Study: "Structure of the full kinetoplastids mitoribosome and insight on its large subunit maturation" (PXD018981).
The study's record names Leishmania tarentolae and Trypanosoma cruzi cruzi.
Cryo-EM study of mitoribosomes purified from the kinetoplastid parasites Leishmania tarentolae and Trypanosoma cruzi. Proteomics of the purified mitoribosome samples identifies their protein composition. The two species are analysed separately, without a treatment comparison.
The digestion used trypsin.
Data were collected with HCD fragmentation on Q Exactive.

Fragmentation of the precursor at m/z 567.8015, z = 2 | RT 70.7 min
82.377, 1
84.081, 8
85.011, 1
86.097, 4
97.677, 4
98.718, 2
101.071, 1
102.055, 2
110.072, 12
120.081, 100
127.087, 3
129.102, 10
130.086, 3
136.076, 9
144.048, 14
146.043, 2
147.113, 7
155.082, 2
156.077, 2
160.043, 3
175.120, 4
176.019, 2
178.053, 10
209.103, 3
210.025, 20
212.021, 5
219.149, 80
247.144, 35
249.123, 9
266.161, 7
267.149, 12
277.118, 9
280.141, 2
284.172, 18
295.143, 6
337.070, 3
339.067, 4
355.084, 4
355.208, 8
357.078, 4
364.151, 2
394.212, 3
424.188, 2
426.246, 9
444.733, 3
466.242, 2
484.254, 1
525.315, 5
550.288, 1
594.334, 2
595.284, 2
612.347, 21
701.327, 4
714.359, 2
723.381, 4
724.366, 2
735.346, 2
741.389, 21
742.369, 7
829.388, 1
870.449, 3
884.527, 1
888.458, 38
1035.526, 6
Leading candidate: VFFESVAAHK
Est. probability: 99%
Mods: none | Theoretical neutral mass: 1133.5869 Da | Mass error: +1.3 ppm | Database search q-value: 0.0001 | Source protein: Uncharacterized protein (LtaPh_2706400, A0A640KK59) | Location: 281-290 | Species: Leishmania tarentolae
Fragment assignments: y1 (147.113); y2 (284.172); y3 (355.208); y4 (426.246); y5 (525.315); y6 (612.347); y7 (741.389); y8 (888.458); y8 2+ (444.733); y9 (1035.526); b2 (247.144); b3 (394.212); y1-H2O (129.102); y1-NH3 (130.086); y2-H2O (266.161); y2-NH3 (267.149); y6-H2O (594.334); y7-H2O (723.381); y7-NH3 (724.366); y8-H2O (870.449); a2 (219.149); int AH (209.103); int FE-CO (249.123); int FE (277.118); int AAH (280.141); int FF (295.143); int FES (364.151); int FFE (424.188); imm. K-NH3 (84.081); imm. E (102.055); imm. H (110.072); imm. F (120.081)